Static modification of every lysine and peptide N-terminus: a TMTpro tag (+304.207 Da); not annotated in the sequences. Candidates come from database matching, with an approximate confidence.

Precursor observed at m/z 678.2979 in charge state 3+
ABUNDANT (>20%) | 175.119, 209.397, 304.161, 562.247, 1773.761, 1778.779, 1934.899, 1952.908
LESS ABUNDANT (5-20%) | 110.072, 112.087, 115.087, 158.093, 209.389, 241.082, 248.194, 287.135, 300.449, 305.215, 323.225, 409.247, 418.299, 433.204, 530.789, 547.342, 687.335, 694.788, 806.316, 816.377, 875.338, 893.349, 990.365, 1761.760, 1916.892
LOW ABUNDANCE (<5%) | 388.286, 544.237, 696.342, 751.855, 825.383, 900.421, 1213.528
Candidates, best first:
1. LEGGRQDS[+79.9663]EDEEER, confident
Modifications: phosphorylation on S8 | Matched intensity: 39% | Source protein: Polycomb group RING finger protein 6 (PCGF6, Q9BYE7) | Species: Homo sapiens | Measured neutral mass: 2031.872 Da
Matched peaks:
m/z 112.087: imm R-17
m/z 158.093: y1-17
m/z 175.119: y1
m/z 287.135: y2-17
m/z 304.161: y2
m/z 305.215: intact tag
m/z 409.247: b5^2+
m/z 418.299: b1
m/z 433.204: y3
m/z 530.789: b7^2+
m/z 544.237: y4-18
m/z 547.342: b2
m/z 562.247: y4
m/z 687.335: b10-98^2+
m/z 694.788: y12-98^2+
m/z 751.855: b11-98^2+
m/z 806.316: y6
m/z 816.377: b12-98^2+
m/z 875.338: y7-98
m/z 990.365: y8-98

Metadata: Species of origin: Homo sapiens. The peptides result from digestion with trypsin. Run on Q Exactive HF-X. Where isotope peaks gave a fragment's charge, it was converted to its singly charged m/z.